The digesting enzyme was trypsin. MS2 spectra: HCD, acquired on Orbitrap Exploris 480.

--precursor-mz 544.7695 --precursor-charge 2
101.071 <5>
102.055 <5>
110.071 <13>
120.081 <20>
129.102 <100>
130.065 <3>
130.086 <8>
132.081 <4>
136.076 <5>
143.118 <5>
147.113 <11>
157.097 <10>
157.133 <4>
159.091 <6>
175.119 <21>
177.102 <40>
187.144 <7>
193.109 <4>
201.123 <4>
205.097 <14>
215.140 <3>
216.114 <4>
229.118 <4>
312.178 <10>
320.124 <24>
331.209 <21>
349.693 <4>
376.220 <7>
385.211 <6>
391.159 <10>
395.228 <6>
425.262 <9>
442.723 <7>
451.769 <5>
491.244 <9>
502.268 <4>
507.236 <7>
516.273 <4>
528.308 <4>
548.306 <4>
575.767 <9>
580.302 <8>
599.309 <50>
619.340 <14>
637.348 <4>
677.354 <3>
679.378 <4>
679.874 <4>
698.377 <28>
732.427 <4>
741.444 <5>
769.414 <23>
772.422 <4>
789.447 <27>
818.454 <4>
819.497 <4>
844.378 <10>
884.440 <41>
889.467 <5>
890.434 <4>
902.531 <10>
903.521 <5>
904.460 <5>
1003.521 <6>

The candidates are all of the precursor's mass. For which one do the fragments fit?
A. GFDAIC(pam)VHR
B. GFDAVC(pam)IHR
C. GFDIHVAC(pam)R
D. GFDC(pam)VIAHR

B (GFDAVC(pam)IHR).

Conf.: 90%
Identified fragments: 175.119 -> y1, 312.178 -> y2, 425.262 -> y3, 599.309 -> y4, 698.377 -> y5, 349.693 -> y5++, 769.414 -> y6, 385.211 -> y6++, 884.440 -> y7, 442.723 -> y7++, 205.097 -> b2, 320.124 -> b3, 391.159 -> b4, 177.102 -> a2, 110.071 -> immonium H, 120.081 -> immonium F